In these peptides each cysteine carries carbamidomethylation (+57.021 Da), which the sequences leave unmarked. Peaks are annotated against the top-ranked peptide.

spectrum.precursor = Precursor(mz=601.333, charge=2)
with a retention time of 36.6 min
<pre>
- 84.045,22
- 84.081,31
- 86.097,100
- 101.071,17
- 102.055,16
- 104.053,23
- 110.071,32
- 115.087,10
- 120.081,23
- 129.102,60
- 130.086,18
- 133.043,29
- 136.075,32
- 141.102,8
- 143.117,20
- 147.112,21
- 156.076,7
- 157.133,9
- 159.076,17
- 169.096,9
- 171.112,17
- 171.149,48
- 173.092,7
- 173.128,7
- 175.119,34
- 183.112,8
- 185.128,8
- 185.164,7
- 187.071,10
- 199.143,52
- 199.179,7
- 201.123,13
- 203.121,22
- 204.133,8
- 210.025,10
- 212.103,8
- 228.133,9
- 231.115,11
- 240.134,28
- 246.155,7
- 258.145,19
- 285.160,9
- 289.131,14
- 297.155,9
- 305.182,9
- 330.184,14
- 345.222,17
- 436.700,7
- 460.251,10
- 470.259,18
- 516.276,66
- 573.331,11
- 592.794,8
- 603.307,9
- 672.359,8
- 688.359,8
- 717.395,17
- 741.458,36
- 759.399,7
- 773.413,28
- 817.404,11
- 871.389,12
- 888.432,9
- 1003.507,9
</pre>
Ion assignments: {"y1 +R": 175.119, "y2 +A": 246.155, "y5 +LDE": 603.307, "b2 +SL": 201.123, "b2-H2O": 183.112, "a2": 173.128, "imm. E-H2O": 84.045, "imm. L/I": 86.097, "imm. E": 102.055}
Proposed peptide: SLELRLDEAR 75%; KDLGIALDEAR with an M+1 precursor 15%
Neutral mass: 1200.651 Da

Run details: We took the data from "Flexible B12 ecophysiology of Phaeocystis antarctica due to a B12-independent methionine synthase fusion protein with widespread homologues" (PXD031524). Sample source (organism): Phaeocystis antarctica. The proteins underwent trypsin digestion. Instrument = Q Exactive.